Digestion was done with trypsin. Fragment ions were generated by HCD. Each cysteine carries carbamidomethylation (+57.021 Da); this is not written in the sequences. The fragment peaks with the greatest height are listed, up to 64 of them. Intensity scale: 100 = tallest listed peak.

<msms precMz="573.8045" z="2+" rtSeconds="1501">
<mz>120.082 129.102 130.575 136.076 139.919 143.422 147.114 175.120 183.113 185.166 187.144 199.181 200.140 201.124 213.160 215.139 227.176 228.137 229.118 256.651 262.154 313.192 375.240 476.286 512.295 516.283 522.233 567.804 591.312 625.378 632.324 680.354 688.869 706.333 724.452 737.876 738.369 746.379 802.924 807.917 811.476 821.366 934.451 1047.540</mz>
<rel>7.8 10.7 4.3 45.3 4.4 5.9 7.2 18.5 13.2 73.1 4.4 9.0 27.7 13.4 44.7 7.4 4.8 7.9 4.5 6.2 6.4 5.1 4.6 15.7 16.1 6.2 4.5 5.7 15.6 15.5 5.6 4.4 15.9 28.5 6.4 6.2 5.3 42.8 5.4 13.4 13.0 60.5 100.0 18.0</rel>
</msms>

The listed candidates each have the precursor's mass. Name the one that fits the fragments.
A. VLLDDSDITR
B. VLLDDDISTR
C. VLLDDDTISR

Candidate C, VLLDDDTISR.

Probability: 99%
Explained peaks: y1 (175.120), internal IS-H2O (183.113), a2 (185.166), internal TI-CO (187.144), internal LL-CO (199.181), internal IS (201.124), b2 (213.160), internal TI (215.139), internal LL (227.176), internal LD (229.118), y2 (262.154), y3 (375.240), y4 (476.286), y5 (591.312), y6 (706.333), y7 (821.366), y8 (934.451), y9 (1047.540)